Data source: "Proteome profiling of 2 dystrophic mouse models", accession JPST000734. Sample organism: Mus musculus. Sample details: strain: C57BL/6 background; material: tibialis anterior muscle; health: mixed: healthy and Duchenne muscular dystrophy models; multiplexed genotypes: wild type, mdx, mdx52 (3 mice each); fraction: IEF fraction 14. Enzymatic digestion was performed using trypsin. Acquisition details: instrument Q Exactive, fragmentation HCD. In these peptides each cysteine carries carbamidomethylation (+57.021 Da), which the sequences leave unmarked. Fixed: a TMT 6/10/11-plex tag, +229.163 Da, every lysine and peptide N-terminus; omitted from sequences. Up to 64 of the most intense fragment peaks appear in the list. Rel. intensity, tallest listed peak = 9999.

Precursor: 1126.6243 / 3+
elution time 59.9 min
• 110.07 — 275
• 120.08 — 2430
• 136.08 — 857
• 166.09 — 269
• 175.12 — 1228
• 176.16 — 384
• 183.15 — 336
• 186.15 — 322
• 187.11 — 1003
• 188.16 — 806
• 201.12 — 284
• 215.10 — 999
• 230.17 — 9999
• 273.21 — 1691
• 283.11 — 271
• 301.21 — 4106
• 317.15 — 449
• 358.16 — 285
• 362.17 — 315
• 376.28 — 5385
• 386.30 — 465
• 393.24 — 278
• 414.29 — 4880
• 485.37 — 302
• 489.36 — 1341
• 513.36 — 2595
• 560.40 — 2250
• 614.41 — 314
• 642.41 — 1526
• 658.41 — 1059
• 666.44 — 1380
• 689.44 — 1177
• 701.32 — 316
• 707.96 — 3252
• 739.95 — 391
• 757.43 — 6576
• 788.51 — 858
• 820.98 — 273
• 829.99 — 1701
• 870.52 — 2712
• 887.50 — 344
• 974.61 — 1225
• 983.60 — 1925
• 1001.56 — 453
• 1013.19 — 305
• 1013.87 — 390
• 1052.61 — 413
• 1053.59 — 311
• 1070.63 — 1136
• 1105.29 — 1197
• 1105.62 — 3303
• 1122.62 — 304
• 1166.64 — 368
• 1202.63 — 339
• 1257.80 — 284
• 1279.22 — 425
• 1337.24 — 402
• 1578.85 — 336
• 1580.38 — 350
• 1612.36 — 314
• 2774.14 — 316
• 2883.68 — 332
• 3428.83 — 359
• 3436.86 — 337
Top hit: ALVEDIISLEEVDEDM[+15.9949]KSVVEALK
Estimated confidence: 0.99
Mods: oxidation on M16
Formula: C140[13C]12H256N29[15N]3O50S
Calculated monoisotopic mass: 3376.8507 Da
Precursor error: +0.1 ppm
Share of listed intensity explained: 78%
Protein match: Ribosome-recycling factor, mitochondrial (Mrrf, Q9D6S7)
Residues: 77-100
Organism: Mus musculus
Order not shown by the fragments: L9-D15, S18-V19
Peaks accounted for: 187.11 (internal SV), 201.12 (internal IS), 215.10 (internal VD), 230.17 (cleaved tag), 273.21 (a1), 301.21 (b1), 358.16 (internal EDI), 376.28 (y1), 386.30 (a2), 414.29 (b2), 485.37 (a3), 489.36 (y2), 513.36 (b3), 560.40 (y3), 614.41 (a4), 642.41 (b4), 666.44 (y8++), 689.44 (y4), 707.96 (y9-CH4SO++), 739.95 (y9++), 757.43 (b5), 788.51 (y5), 870.52 (b6), 974.61 (y7), 983.60 (b7), 1052.61 (b8-H2O), 1070.63 (b8), 1105.29 (p-CH4SO+++), 1105.62 (p-CH4SO+++ iso1), 1202.63 (b17++)